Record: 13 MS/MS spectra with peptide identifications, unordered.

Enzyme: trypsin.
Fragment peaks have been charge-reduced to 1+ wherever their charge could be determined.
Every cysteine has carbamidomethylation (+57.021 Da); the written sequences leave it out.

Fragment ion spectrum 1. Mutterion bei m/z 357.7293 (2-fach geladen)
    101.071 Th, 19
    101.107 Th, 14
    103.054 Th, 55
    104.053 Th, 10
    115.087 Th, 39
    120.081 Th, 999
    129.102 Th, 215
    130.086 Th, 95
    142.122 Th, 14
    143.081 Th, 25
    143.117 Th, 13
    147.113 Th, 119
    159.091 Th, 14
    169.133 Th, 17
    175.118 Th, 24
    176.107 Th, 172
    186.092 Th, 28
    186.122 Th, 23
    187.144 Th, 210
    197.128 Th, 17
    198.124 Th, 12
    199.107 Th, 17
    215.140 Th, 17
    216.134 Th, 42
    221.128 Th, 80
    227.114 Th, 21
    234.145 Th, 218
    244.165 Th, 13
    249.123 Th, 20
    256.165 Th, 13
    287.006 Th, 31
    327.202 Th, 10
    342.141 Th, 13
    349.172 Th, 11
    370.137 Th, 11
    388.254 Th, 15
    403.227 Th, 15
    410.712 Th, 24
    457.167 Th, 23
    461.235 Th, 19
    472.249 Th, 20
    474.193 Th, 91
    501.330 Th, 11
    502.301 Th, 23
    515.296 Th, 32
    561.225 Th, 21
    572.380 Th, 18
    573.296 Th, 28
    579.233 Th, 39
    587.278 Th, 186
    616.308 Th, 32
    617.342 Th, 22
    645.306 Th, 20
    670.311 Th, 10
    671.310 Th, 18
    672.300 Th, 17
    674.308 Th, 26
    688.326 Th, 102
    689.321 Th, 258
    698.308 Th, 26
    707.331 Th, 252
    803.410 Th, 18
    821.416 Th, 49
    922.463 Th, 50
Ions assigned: 147.11 (y(1)); 388.25 (y(4)); 572.38 (y(6)); 143.08 (b(2)); 327.20 (b(4)); 129.10 (y(1)-H2O); 130.09 (y(1)-NH3); 115.09 (a(2)); 186.12 (a(3)); 101.11 (K immonium)
Rank 1: AAALAAVK (confidence 90%)
Modifications: none
Chemical formula: C32H59N9O9

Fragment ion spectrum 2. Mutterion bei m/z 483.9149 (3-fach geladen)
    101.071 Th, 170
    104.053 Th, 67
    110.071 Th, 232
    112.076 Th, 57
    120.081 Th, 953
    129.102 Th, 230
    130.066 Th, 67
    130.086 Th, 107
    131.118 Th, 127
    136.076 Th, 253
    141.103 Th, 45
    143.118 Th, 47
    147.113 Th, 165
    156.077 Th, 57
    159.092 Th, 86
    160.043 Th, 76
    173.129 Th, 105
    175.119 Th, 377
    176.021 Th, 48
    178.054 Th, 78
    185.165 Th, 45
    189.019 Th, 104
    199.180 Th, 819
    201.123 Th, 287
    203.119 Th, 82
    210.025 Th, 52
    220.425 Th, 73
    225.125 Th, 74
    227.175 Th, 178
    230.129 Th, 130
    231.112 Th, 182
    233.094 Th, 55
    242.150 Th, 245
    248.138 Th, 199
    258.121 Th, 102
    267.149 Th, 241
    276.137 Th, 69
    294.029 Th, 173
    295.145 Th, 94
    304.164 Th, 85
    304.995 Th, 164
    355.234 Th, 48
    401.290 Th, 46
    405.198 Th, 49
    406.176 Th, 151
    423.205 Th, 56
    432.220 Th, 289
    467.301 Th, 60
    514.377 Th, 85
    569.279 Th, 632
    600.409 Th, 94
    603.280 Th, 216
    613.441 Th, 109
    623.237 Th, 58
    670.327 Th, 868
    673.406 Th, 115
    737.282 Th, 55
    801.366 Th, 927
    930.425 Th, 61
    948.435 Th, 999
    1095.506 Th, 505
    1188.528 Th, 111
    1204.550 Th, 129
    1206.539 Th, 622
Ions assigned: 175.12 (y(1)); 304.16 (y(2)); 432.22 (y(3)); 569.28 (y(4)); 670.33 (y(5)); 801.37 (y(6)); 948.44 (y(7)); 1095.51 (y(8)); 227.18 (b(2)); 355.23 (b(3)); 276.14 (y(4)-H2O^2+); 930.43 (y(7)-H2O); 1206.54 (y(9)-NH3); 603.28 (y(9)-H2O^2+); 199.18 (a(2)); 233.09 (int. MT); 242.15 (int. LQ); 267.15 (int. FF-CO); 295.15 (int. FF); 423.21 (int. QFF); 101.07 (Q immonium); 104.05 (M immonium); 110.07 (H immonium); 120.08 (F immonium)
Rank 1: LLQFFMTHQER (confidence 99%)
Modifications: none
Chemical formula: C66H100N18O17S

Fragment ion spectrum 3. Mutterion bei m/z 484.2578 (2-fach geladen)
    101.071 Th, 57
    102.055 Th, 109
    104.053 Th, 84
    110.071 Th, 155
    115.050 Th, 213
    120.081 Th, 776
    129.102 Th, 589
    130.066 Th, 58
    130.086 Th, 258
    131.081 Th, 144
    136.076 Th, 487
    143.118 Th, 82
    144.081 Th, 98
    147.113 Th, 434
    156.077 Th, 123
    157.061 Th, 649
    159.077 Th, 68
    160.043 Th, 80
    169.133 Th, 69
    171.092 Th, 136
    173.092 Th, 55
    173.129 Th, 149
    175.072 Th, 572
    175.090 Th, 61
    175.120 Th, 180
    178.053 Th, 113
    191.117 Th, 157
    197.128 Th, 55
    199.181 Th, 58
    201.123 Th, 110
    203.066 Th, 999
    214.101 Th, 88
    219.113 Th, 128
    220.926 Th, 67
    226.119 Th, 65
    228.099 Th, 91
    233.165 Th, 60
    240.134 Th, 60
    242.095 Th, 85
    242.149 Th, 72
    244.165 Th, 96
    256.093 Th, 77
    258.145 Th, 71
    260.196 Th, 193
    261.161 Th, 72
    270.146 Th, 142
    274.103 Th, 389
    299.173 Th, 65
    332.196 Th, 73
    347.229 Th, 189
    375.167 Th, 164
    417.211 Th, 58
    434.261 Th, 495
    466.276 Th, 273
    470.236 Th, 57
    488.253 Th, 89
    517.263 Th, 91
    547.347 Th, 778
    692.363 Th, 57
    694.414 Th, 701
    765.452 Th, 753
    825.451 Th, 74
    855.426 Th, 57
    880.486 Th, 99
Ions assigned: 147.11 (y(1)); 260.20 (y(2)); 347.23 (y(3)); 434.26 (y(4)); 547.35 (y(5)); 694.41 (y(6)); 765.45 (y(7)); 880.49 (y(8)); 203.07 (b(2)); 274.10 (b(3)); 129.10 (y(1)-H2O); 130.09 (y(1)-NH3); 256.09 (b(3)-H2O); 175.07 (a(2)); 173.13 (int. LS-CO); 191.12 (int. AF-CO); 201.12 (int. LS); 219.11 (int. AF); 233.17 (int. FL-CO); 261.16 (int. FL); 332.20 (int. AFL); 120.08 (F immonium)
Rank 1: SDAFLSSIK (confidence 99%)
Modifications: none
Chemical formula: C43H70N10O15

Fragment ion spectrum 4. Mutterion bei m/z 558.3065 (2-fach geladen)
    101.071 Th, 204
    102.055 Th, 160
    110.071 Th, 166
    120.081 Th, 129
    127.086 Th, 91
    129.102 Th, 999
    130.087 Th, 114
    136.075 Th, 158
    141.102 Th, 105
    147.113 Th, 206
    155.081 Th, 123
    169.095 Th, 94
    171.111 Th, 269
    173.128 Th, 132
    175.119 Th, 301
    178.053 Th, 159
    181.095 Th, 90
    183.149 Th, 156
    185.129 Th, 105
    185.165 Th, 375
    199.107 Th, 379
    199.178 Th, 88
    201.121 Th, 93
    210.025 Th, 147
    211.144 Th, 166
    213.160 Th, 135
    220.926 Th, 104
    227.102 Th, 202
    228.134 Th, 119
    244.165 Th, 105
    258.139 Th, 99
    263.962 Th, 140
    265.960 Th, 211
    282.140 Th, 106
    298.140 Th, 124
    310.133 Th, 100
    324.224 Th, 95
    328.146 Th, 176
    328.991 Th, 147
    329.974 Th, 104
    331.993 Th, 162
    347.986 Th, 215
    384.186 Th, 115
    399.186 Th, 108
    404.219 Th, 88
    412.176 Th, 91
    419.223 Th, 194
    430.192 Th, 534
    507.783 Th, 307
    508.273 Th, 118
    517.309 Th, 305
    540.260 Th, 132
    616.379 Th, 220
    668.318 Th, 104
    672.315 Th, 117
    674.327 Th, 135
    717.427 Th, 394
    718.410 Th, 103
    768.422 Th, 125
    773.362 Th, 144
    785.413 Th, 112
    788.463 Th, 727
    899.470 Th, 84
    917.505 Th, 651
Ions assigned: 175.12 (y(1)); 517.31 (y(4)); 616.38 (y(5)); 717.43 (y(6)); 788.46 (y(7)); 917.51 (y(8)); 507.78 (y(9)^2+); 199.11 (b(2)); 328.15 (b(3)); 399.19 (b(4)); 181.10 (b(2)-H2O); 171.11 (a(2)); 298.14 (int. PEA); 101.07 (Q immonium); 102.06 (E immonium)
Rank 1: TPEATVIQTR (confidence 99%)
Modifications: none
Chemical formula: C47H82N14O17

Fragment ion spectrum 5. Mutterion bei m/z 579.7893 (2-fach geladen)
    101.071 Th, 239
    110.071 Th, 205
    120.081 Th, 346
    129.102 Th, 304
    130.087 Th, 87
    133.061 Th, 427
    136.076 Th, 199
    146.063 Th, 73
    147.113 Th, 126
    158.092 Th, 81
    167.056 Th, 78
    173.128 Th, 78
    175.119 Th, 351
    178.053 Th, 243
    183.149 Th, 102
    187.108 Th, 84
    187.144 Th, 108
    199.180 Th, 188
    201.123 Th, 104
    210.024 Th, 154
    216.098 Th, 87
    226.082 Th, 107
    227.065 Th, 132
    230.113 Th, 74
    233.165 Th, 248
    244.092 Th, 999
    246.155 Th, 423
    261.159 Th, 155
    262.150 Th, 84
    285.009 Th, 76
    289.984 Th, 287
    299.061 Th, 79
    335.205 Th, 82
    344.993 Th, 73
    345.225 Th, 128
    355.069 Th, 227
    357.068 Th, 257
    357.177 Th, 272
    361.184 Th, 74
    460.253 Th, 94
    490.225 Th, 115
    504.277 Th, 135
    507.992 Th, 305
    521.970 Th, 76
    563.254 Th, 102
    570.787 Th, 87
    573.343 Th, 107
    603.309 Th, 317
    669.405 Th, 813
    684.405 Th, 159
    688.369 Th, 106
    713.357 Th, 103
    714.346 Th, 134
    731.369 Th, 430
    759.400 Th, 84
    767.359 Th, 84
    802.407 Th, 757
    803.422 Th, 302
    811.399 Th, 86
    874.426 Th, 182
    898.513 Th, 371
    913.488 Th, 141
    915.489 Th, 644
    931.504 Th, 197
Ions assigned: 175.12 (y(1)); 246.16 (y(2)); 361.18 (y(3)); 490.23 (y(4)); 603.31 (y(5)); 731.37 (y(6)); 802.41 (y(7)); 915.49 (y(8)); 244.09 (b(2)); 357.18 (b(3)); 158.09 (y(1)-NH3); 713.36 (y(6)-H2O); 714.35 (y(6)-NH3); 226.08 (b(2)-H2O); 227.07 (b(2)-NH3); 216.10 (a(2)); 570.79 (precursor-H2O^2+); 101.07 (Q immonium)
Rank 1: DQLAQLEDAR (confidence 99%)
Modifications: none
Chemical formula: C47H79N15O19

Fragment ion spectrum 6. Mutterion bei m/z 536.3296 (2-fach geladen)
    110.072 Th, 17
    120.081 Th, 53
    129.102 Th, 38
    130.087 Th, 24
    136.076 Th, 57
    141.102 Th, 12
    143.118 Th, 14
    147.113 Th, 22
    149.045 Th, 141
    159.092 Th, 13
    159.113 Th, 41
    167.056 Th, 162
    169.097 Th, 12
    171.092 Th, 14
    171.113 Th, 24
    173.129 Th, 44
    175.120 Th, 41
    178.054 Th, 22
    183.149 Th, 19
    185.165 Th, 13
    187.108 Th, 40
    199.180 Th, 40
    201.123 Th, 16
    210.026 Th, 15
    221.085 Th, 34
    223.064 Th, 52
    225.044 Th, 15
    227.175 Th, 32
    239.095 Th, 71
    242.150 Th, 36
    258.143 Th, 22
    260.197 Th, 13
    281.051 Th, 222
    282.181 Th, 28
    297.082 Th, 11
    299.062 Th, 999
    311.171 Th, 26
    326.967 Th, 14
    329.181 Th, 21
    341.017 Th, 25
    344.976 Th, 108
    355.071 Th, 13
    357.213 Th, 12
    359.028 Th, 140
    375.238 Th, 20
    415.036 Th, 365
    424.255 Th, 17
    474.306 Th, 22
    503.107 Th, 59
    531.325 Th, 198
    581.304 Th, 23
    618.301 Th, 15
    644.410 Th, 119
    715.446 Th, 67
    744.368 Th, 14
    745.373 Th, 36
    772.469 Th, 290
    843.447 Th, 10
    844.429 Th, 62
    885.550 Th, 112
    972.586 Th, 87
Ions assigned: 175.12 (y(1)); 375.24 (y(3)); 474.31 (y(4)); 531.33 (y(5)); 644.41 (y(6)); 715.45 (y(7)); 772.47 (y(8)); 885.55 (y(9)); 972.59 (y(10)); 187.11 (b(2)); 357.21 (b(4)); 169.10 (b(2)-H2O); 282.18 (b(3)-H2O); 159.11 (a(2)); 242.15 (int. LGA); 329.18 (int. SLGA)
Rank 1: VSLGALGVVTR (confidence 99%)
Modifications: none
Chemical formula: C47H86N14O14

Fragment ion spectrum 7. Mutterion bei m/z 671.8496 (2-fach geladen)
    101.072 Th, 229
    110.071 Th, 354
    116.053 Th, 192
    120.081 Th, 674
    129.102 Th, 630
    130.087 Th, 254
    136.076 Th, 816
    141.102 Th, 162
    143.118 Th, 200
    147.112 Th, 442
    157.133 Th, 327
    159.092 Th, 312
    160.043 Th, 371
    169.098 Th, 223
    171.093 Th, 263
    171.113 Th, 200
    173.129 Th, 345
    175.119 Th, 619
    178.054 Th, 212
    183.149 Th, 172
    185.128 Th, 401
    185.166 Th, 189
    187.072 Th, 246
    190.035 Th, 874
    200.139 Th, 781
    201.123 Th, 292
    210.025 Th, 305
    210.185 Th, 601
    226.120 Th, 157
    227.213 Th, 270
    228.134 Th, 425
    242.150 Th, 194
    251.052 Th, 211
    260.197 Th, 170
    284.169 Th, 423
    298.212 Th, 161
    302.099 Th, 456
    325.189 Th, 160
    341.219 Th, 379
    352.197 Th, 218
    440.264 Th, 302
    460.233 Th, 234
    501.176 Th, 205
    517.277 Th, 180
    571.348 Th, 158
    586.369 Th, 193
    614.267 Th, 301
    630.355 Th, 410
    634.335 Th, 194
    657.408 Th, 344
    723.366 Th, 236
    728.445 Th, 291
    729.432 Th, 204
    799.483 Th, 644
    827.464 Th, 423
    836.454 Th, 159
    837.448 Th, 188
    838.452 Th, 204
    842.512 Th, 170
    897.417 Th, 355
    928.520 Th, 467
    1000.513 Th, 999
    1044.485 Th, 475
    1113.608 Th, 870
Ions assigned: 175.12 (y(1)); 586.37 (y(5)); 657.41 (y(6)); 728.45 (y(7)); 799.48 (y(8)); 928.52 (y(9)); 187.07 (b(2)); 302.10 (b(3))
Rank 1: DADLEAAAAILNR (confidence 90%)
Modifications: none
Chemical formula: C56H95N17O21

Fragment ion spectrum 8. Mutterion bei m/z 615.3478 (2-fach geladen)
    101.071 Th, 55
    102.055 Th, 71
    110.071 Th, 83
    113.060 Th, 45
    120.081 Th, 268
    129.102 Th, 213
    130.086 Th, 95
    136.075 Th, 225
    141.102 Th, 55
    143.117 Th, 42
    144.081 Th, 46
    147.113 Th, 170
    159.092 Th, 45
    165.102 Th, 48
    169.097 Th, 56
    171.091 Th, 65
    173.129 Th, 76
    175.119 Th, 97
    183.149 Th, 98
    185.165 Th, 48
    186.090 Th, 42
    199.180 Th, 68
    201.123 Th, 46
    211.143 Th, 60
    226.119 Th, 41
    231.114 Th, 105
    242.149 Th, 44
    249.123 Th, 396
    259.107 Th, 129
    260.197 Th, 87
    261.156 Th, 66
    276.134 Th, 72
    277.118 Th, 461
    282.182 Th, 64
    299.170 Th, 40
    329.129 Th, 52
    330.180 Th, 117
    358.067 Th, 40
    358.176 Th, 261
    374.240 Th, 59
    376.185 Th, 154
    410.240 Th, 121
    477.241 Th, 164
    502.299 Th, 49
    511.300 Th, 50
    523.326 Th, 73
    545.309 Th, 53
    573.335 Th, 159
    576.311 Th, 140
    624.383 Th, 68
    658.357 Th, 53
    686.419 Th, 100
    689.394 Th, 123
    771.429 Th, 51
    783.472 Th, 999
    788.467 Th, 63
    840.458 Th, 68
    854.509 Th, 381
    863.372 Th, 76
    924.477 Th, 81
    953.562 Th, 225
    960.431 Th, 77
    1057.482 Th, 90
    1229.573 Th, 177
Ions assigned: 147.11 (y(1)); 261.16 (y(2)); 374.24 (y(3)); 502.30 (y(4)); 573.34 (y(5)); 686.42 (y(6)); 783.47 (y(7)); 854.51 (y(8)); 277.12 (b(2)); 376.19 (b(3)); 129.10 (y(1)-H2O); 130.09 (y(1)-NH3); 259.11 (b(2)-H2O); 358.18 (b(3)-H2O); 102.06 (a(1)); 249.12 (a(2)); 141.10 (int. AP-CO); 169.10 (int. AP); 183.15 (int. PL-CO); 211.14 (int. PL); 242.15 (int. QL); 282.18 (int. APL); 410.24 (int. PLAQ); 523.33 (int. PLAQL); 101.07 (Q immonium); 120.08 (F immonium)
Rank 1: EFVAPLAQLNK (confidence 99%)
Modifications: none
Chemical formula: C57H92N14O16

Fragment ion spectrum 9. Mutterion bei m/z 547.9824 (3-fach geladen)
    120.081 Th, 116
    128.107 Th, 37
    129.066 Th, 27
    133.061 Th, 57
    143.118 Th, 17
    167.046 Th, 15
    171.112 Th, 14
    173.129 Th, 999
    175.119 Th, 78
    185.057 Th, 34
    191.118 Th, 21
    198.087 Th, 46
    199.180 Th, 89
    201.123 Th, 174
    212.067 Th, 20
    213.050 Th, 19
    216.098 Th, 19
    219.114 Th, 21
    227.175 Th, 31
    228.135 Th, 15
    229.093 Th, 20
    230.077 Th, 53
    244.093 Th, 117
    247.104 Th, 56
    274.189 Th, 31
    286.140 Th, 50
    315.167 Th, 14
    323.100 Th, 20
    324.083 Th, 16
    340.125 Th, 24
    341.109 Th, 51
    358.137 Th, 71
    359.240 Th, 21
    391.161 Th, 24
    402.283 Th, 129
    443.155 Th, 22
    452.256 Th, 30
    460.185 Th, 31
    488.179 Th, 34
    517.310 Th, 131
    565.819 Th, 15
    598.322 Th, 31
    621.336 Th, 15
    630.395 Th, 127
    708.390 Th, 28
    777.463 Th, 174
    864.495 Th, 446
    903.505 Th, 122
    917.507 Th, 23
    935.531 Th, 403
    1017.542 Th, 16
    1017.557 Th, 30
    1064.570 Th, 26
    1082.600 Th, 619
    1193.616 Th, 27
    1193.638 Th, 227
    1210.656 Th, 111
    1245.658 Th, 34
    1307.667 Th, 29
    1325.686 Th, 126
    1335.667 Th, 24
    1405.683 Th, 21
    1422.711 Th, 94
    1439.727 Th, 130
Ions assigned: 175.12 (y(1)); 359.24 (y(3)); 621.34 (y(5)); 903.51 (y(8)); 452.26 (y(8)^2+); 1017.54 (y(9)); 565.82 (y(10)^2+); 1245.66 (y(11)); 708.39 (y(13)^2+); 227.18 (b(2)); 199.18 (a(2)); 120.08 (F immonium)
Rank 1: IIAVDINPGKFDIAR (confidence 90%)
Modifications: none
Chemical formula: C75H124N20O21

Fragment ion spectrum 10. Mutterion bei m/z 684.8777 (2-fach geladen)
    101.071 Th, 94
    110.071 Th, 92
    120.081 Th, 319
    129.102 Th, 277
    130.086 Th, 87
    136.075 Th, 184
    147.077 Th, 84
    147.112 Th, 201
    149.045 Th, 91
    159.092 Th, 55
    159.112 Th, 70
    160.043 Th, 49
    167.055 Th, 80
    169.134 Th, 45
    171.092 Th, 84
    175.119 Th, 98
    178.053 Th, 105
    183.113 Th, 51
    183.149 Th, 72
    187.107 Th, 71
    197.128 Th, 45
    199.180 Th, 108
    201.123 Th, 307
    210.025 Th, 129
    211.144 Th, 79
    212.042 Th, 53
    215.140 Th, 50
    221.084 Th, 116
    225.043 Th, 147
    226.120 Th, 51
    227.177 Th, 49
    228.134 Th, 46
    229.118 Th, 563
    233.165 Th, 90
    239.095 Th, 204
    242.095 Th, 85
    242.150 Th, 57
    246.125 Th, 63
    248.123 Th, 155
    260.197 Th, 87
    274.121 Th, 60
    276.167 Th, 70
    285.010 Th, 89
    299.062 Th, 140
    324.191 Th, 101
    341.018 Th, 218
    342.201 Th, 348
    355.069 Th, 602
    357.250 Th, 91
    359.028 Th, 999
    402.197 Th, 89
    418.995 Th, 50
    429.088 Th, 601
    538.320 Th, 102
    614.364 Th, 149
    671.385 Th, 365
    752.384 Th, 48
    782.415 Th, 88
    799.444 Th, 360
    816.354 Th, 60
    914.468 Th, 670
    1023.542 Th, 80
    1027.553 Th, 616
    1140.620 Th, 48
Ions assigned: 175.12 (y(1)); 276.17 (y(2)); 614.36 (y(5)); 671.39 (y(6)); 799.44 (y(7)); 914.47 (y(8)); 1027.55 (y(9)); 229.12 (b(2)); 342.20 (b(3)); 782.42 (y(7)-NH3); 324.19 (b(3)-H2O); 201.12 (a(2)); 101.07 (Q immonium)
Rank 1: DLIIDQGPLQTR (confidence 99%)
Modifications: none
Chemical formula: C59H101N17O20

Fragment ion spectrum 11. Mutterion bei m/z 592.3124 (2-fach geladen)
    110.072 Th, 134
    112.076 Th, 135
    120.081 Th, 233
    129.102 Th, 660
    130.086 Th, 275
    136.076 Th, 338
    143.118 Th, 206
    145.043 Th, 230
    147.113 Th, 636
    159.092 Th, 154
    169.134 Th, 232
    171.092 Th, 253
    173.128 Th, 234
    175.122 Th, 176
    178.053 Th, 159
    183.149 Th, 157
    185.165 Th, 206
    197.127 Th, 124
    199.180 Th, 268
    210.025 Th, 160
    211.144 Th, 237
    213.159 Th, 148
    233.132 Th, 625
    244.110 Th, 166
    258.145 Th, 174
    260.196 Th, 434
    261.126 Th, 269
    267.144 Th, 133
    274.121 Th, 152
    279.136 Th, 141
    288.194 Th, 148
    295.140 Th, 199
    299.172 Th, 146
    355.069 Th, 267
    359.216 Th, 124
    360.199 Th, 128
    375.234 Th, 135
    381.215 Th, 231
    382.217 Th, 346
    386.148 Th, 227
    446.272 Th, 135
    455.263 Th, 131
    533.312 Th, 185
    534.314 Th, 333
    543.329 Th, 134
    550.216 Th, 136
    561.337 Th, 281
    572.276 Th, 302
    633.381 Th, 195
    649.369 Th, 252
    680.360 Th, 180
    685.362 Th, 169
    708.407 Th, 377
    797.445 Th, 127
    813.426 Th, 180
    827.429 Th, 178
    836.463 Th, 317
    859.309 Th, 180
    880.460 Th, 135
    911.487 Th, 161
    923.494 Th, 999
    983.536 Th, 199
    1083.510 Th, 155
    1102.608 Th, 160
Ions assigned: 175.12 (y(1)); 375.23 (y(3)); 561.34 (y(5)); 708.41 (y(6)); 836.46 (y(7)); 923.49 (y(8)); 261.13 (b(2)); 543.33 (y(5)-H2O); 197.13 (b(2)-CH4SO); 233.13 (a(2)); 120.08 (F immonium)
Rank 1: M(ox)LSQFSVLSR (confidence 99%)
Modifications: oxidation on M1
Chemical formula: C51H86N14O16S

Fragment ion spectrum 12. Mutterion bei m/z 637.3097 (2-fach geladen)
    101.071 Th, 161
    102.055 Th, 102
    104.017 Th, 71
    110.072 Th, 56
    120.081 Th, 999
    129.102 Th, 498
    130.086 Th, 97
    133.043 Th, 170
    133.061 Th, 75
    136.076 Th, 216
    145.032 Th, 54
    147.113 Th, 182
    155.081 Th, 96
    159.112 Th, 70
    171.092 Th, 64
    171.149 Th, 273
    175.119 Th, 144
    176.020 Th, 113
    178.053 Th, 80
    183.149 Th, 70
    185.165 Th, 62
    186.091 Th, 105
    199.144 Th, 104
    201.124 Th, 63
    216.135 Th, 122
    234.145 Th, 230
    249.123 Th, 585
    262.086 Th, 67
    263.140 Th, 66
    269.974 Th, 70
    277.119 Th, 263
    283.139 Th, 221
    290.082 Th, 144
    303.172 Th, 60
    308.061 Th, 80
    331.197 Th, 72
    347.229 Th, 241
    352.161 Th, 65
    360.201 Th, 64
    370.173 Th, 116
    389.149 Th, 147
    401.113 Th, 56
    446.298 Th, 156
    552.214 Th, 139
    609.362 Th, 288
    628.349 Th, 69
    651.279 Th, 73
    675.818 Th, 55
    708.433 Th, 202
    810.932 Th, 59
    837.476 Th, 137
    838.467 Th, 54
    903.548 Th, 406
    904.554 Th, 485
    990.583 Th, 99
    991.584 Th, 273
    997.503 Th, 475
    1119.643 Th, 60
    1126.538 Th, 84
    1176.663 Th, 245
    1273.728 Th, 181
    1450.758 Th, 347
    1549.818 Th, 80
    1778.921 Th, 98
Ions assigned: 147.11 (y(1)); 234.15 (y(2)); 347.23 (y(3)); 446.30 (y(4)); 609.36 (y(5)); 708.43 (y(6)); 837.48 (y(7)); 997.50 (y(8)); 1126.54 (y(9)); 277.12 (b(2)); 129.10 (y(1)-H2O); 130.09 (y(1)-NH3); 216.14 (y(2)-H2O); 249.12 (a(2)); 201.12 (int. LS); 262.09 (int. EC-CO); 263.14 (int. VY); 290.08 (int. EC); 389.15 (int. CEV); 552.21 (int. CEVY); 102.06 (E immonium); 120.08 (F immonium); 133.04 (C(cam) immonium); 136.08 (Y immonium)
Rank 1: FECEVYVLSK (confidence 99%)
Modifications: only the fixed ones
Chemical formula: C58H88N12O18S

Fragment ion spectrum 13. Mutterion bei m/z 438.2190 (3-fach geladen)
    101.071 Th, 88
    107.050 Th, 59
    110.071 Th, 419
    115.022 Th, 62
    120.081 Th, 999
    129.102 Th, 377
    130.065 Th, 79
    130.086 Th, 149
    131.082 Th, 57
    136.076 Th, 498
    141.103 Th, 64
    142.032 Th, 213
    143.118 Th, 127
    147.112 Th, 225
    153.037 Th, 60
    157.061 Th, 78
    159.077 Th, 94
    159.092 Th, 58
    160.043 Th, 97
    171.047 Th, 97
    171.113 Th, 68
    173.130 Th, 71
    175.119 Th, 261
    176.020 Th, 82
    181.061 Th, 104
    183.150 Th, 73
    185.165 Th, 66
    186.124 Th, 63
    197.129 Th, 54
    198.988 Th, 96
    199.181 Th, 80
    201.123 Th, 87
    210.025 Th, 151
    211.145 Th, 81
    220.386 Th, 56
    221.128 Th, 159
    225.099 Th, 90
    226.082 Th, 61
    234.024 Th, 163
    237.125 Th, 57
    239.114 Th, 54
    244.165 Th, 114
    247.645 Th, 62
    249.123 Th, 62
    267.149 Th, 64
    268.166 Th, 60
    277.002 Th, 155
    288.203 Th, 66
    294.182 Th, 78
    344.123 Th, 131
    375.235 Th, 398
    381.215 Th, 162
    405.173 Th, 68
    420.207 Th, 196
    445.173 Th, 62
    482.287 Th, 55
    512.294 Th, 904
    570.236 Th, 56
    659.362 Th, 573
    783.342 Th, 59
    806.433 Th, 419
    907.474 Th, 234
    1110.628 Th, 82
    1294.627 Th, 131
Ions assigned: 175.12 (y(1)); 288.20 (y(2)); 375.24 (y(3)); 512.29 (y(4)); 659.36 (y(5)); 806.43 (y(6)); 907.47 (y(7)); 247.65 (y(4)-H2O^2+); 225.10 (b(2)-H2O); 226.08 (b(2)-NH3); 783.34 (b(6)-H2O); 101.07 (a(1)); 173.13 (int. SL-CO); 201.12 (int. SL); 221.13 (int. TF-CO); 249.12 (int. TF); 110.07 (H immonium); 120.08 (F immonium); 136.08 (Y immonium)
Rank 1: QNYTFFHSLR (confidence 99%)
Modifications: none
Chemical formula: C61H85N17O16